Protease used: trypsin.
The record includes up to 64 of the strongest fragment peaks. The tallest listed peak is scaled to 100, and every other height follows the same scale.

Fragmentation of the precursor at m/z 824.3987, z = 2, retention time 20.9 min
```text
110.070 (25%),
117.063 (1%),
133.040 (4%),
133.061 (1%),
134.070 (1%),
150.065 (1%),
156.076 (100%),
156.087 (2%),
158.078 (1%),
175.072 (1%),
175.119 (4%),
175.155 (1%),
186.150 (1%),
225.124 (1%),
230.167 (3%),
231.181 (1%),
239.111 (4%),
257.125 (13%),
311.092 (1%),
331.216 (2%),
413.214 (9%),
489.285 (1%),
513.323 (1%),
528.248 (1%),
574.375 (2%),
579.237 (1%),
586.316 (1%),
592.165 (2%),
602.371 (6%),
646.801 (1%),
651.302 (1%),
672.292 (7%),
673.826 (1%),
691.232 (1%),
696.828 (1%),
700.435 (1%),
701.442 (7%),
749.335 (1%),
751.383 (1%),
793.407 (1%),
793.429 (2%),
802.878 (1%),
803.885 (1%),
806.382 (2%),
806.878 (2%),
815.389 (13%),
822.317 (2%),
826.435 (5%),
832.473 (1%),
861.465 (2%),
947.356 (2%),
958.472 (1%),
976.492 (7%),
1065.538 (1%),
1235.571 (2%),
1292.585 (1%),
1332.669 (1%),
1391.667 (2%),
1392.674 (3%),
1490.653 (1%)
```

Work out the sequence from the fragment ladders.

Precursor: m/z 824.3987; charge: 2+; neutral mass: 1646.783 Da.

Series: y; read from: C-terminus; start: water plus a proton (19.018):
y1 156.076: +137.058 = H
y2 257.125: +101.049 = T
y(n) 413.214: +156.089 = a gap that could be R, or G + V
y(n) 528.248: +115.034 = D
y(n) 672.292: +144.044 = a gap that could be G + S
y(n) 947.356: +275.064 = a gap that could be C(+57.02) + D
Remaining mass between the last y ion and MH+: 700.43 = residues not identified by this step

b ladder, starting at 1.007 for a proton, read from the N-terminus:
b1 331.216: +330.209 = T with the terminal +229.16
b3 489.285: +158.069 = a gap that could be A + S, or G + T
b4 602.371: +113.086 = L/I
b5 701.442: +99.071 = V
b6 861.465: +160.023 = C(+57.02)
b7 976.492: +115.027 = D
b(n) 1235.571: +259.079 = residues not identified by this step
b(n) 1292.585: +57.014 = G
b(n) 1391.667: +99.082 = V
Delta (MH+ - H2O - last b): 238.11 = a gap that could be H + T

That gives (+229.16)-T{158.069}LVC(+57.02)D{144.044}DGVTH; these steps do not settle the rest. Mass does not tell L from I, so L stands for either.

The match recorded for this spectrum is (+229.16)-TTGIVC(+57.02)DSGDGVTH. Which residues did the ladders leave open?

158.069 = TG (calculated 158.069)
144.044 = SG (calculated 144.053)
The whole peptide comes to 1646.777 Da, against 1646.783 measured.

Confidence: 99%
Explained peaks: 110.07 -> imm(H), 156.08 -> y1, 230.17 -> tag ion, 239.11 -> y2-H2O, 257.13 -> y2, 331.22 -> b1, 413.21 -> y4, 489.29 -> b3, 528.25 -> y5, 574.38 -> a4, 602.37 -> b4, 672.29 -> y7, 701.44 -> b5, 815.39 -> p-H2O(2+), 861.47 -> b6, 947.36 -> y9, 958.47 -> b7-H2O, 976.49 -> b7, 1235.57 -> b10, 1292.59 -> b11, 1391.67 -> b12, 1392.67 -> b12 isotope